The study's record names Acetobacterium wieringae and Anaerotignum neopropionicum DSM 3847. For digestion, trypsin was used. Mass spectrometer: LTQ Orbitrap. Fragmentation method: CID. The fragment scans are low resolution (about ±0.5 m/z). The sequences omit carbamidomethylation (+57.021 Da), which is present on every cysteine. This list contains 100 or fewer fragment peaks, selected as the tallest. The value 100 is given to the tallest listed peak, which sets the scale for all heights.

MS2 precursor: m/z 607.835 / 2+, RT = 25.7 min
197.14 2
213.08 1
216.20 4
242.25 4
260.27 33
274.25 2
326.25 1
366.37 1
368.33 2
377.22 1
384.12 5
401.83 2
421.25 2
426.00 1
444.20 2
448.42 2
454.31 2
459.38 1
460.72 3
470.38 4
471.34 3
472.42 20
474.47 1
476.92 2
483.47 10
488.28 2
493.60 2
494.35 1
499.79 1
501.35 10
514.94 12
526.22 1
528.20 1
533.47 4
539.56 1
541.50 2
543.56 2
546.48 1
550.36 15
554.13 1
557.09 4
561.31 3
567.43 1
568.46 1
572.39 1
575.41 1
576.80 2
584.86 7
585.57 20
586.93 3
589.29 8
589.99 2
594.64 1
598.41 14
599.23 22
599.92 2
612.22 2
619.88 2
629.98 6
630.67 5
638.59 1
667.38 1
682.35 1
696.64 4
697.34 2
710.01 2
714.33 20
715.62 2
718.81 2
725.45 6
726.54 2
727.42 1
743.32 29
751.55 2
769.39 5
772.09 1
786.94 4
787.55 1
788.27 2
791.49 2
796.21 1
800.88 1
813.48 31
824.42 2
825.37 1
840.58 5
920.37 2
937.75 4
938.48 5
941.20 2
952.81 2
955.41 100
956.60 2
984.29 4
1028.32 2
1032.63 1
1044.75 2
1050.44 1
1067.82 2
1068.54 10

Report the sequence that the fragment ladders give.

From precursor m/z 607.835 and charge 2+, the neutral mass comes to 1213.655 Da.

Take water plus a proton (19.018) as the start and read the y series from the C-terminus:
y2 260.27: +241.25 = perhaps K/Q + L/I (order unknown)
y4 472.42: +212.15 = perhaps D + P, or L/I + V (order unknown)
y5 585.57: +113.15 = L/I
y6 714.33: +128.76 = E
y7 813.48: +99.15 = V
How far from the last y ion to MH+? 401.18 = a stretch of undetermined residues

We read the b series from the N-terminus, starting from a proton (1.007):
b? 501.35: +500.34 = a stretch of undetermined residues
b? 743.32: +241.97 = perhaps E + L/I, or K/Q + N (order unknown)
b? 840.58: +97.26 = P
b? 955.41: +114.83 = D
b? 1068.54: +113.13 = L/I
Delta mass, final b ion to full peptide (MH+ minus water): 128.11 = K/Q

Together the steps give {401.18}VELPDL(K/Q), with each open stretch written as its mass. Mass does not tell L from I, so L stands for either.

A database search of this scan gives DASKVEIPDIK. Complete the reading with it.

Gap 401.18 -> DASK (401.191)
Total: 1213.655 Da calculated, 1213.655 Da from the precursor.

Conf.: near certain
Peak annotations: 260.27 (y2) | 384.12 (b4-H2O) | 454.31 (y4-H2O) | 472.42 (y4) | 501.35 (b5) | 514.94 (y9++) | 550.36 (y10++) | 585.57 (y5) | 714.33 (y6) | 725.45 (b7-H2O) | 726.54 (b7-H2O iso1) | 743.32 (b7) | 813.48 (y7) | 840.58 (b8) | 938.48 (b9-NH3) | 955.41 (b9) | 956.60 (b9 iso1) | 1068.54 (b10)